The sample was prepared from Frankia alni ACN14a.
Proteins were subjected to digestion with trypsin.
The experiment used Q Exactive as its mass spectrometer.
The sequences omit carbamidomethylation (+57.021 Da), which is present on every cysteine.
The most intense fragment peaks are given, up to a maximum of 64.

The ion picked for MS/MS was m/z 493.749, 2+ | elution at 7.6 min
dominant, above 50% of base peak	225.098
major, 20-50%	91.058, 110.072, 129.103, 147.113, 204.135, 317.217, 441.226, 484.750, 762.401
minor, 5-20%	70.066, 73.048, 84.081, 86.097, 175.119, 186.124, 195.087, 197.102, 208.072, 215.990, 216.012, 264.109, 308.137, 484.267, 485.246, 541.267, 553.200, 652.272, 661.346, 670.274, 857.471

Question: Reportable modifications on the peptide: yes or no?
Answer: No, there is none to report.

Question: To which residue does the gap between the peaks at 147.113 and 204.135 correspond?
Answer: The difference is 57.022, which corresponds to glycine (G), residue mass 57.021.

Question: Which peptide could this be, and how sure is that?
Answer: SHTGATDIGK, 0.99

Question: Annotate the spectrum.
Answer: 225.098 -> b2 | 129.103 -> y1-H2O | 762.401 -> y8 | 317.217 -> y3 | 204.135 -> y2 | 484.750 -> p-H2O(2+) | 441.226 -> y9-H2O(2+) | 147.113 -> y1 | 110.072 -> imm. H | 661.346 -> y7 | 186.124 -> y2-H2O | 84.081 -> imm. K-NH3 | 197.102 -> a2 | 86.097 -> imm. L/I | 308.137 -> b3-H2O | 670.274 -> b7 | 652.272 -> b7-H2O

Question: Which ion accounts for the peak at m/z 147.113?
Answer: You are looking at y1 at m/z 147.113, which corresponds to the last residue (K), charge 1+.

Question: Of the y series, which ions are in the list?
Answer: y1, y2, y3, y7 and y8.

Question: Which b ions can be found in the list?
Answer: b2 and b7.

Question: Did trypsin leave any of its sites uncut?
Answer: Missed sites: 0.